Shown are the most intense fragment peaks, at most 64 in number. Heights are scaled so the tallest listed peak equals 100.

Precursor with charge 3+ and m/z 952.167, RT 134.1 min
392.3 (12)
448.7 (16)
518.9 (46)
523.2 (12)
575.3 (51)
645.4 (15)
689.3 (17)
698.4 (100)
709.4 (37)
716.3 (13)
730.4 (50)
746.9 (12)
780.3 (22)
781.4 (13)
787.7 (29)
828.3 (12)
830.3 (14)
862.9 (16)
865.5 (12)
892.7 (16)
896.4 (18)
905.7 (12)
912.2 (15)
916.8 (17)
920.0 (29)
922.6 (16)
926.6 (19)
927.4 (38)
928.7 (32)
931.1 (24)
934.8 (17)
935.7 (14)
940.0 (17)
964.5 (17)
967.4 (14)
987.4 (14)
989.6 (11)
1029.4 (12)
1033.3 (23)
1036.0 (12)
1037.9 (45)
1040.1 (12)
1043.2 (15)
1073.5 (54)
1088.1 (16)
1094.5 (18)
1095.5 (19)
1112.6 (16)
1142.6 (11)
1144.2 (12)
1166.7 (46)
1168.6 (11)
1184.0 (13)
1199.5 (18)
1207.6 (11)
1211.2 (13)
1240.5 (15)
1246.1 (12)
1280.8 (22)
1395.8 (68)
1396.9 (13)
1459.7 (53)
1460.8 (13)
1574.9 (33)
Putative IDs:
  [TMT6plex]-DHTSLLASILDPYSNAFAWM[Oxidation]K[TMT6plex] (prob. 99%)
Formula: C125[13C]8H202N28[15N]2O37S
Protein: Macrophage mannose receptor 1 (Mrc1, Q61830)
Taxon: Mus musculus
Measured neutral mass: 2853.479 Da
Assignments:
392.3 (12) = b5++
448.7 (16) = b6++
518.9 (46) = ?
523.2 (12) = y2
575.3 (51) = ?
645.4 (15) = ?
689.3 (17) = ?
698.4 (100) = b11++
709.4 (37) = y3
716.3 (13) = ?
730.4 (50) = y10++
746.9 (12) = b12++
780.3 (22) = y4
781.4 (13) = y4 13C
787.7 (29) = ?
828.3 (12) = b13++
830.3 (14) = ?
862.9 (16) = b14-H2O++
865.5 (12) = ?
892.7 (16) = ?
896.4 (18) = b6
905.7 (12) = ?
912.2 (15) = ?
916.8 (17) = ?
920.0 (29) = b15-H2O++
922.6 (16) = ?
926.6 (19) = ?
927.4 (38) = y5
928.7 (32) = ?
931.1 (24) = ?
934.8 (17) = ?
935.7 (14) = ?
940.0 (17) = ?
964.5 (17) = b16++
967.4 (14) = b7
987.4 (14) = ?
989.6 (11) = ?
1029.4 (12) = ?
1033.3 (23) = ?
1036.0 (12) = ?
1037.9 (45) = b17++
1040.1 (12) = ?
1043.2 (15) = ?
1073.5 (54) = b18++
1088.1 (16) = ?
1094.5 (18) = y7-H2O
1095.5 (19) = y7-NH3
1112.6 (16) = y7
1142.6 (11) = ?
1144.2 (12) = ?
1166.7 (46) = b19++
1168.6 (11) = ?
1184.0 (13) = ?
1199.5 (18) = y8
1207.6 (11) = ?
1211.2 (13) = ?
1240.5 (15) = b20++
1246.1 (12) = ?
1280.8 (22) = b10
1395.8 (68) = b11
1396.9 (13) = b11 13C
1459.7 (53) = y10
1460.8 (13) = y10 13C
1574.9 (33) = y11

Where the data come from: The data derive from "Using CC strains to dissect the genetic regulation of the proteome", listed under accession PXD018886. Organism: Mus musculus. Liver proteomes from male and female mice of 58 Collaborative Cross inbred strains were profiled to study genetic and sex regulation of protein abundance and map protein QTLs. Samples were multiplexed in twelve TMT11plex sets with a pooled reference channel, each fractionated before LC-MS/MS. Conditions of this sample: material: liver; strain: Collaborative Cross inbred strains (mixed); mixed: 10 Collaborative Cross mice of both sexes plus pooled reference channel. Enzyme used for proteolysis: trypsin. Note that the data were acquired on Orbitrap Fusion Lumos with CID fragmentation. Fragment m/z values are accurate only to about 0.5.